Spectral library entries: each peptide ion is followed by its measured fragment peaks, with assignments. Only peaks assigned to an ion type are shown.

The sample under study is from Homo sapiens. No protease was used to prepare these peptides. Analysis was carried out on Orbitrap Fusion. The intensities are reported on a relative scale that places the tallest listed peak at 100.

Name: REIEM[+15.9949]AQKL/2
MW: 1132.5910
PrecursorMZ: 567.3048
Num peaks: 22
243.1708 7 y2-NH3
260.1975 28 y2
286.1516 4 b2
338.1607 19 b5^2
370.2453 3 y3-H2O
399.2361 12 b3
500.2841 10 a4
528.2787 44 b4
558.2991 5 precursor-H2O^2
558.7917 10 precursor-NH3^2
611.3162 24 b5-CH4SO
675.3147 43 b5
682.3549 45 b6-CH4SO
718.3571 39 a6
729.3248 2 b6-NH3
746.3525 47 b6
810.4121 100 b7-CH4SO
846.4155 34 a7
857.3829 4 b7-NH3
874.4106 77 b7
938.5099 5 b8-CH4SO
1133.6008 49 precursor
Confidence: 99%

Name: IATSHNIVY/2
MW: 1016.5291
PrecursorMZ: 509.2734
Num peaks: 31
110.0714 5 imm(H)
136.0760 18 imm(Y)
157.1337 14 a2
173.0924 3 internal AT
182.0817 25 y1
185.1289 12 b2
200.1397 2 internal NI-CO
225.0986 4 internal SH
228.1345 2 internal NI
252.1096 8 internal HN
281.1500 6 y2
308.1363 2 internal TSH-H2O
326.1463 5 internal TSH
339.1419 6 internal SHN
365.1939 5 internal HNI
397.1837 3 internal ATSH
440.1897 25 internal TSHN
452.2260 5 internal SHNI
464.2618 5 internal HNIV
492.2574 5 b5-H2O
596.3164 18 a6
606.2997 22 b6-H2O
607.2828 6 b6-NH3
624.3109 100 b6
709.4003 33 a7
719.3877 8 b7-H2O
720.3741 5 b7-NH3
737.3959 43 b7
808.4690 2 a8
836.4632 6 b8
904.4550 3 y8
Confidence: 98%

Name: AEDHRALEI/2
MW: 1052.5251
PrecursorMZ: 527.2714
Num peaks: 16
102.0549 24 imm(E)
110.0714 86 imm(H)
132.1018 23 y1
173.0924 49 a2
201.0874 16 b2
243.1340 52 y2-H2O
340.6605 14 b6^2
461.7215 17 b8^2
470.2749 15 internal RALE
478.2902 15 internal HRAL
601.3717 20 y5
609.2766 13 b5
680.3148 40 b6
738.4250 100 y6
853.4551 55 y7
922.4442 24 b8
Confidence: 99%

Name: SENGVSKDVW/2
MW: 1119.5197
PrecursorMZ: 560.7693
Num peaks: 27
102.0549 11 imm(E)
159.0919 26 imm(W)
189.0875 100 a2
205.0976 67 y1
217.0824 67 b2
271.1417 19 internal NGV
313.1514 17 internal SKD-H2O
331.1271 8 b3
331.1620 30 internal SKD
343.1980 13 internal KDV
358.1726 8 internal NGVS
388.1474 22 b4
430.2310 57 internal VSKD
469.2044 8 b5-H2O
547.2880 23 y4
634.3210 83 y5
733.3910 12 y6
790.4114 25 y7
799.3593 21 b8-H2O
800.3387 26 b8-NH3
817.3708 86 b8
887.4254 10 y8-NH3
888.4410 23 a9
898.4220 11 b9-H2O
899.4133 10 b9-NH3
904.4550 38 y8
916.4384 30 b9
Confidence: 99%

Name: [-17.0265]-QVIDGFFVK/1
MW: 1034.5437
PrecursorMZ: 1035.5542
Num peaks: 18
147.1130 13 y1
229.1187 3 internal ID
246.1818 9 y2
286.1400 63 internal IDG
296.1981 4 a3
320.1254 8 internal DGF
324.1924 19 b3
352.1660 5 internal GFF
393.2502 18 y3
439.2189 24 b4
451.2373 3 internal GFFV
467.1921 6 internal DGFF
496.2407 100 b5
540.3173 5 y4
597.3451 27 y5
615.3163 28 a6
643.3078 25 b6
712.3674 9 y6
Confidence: 99%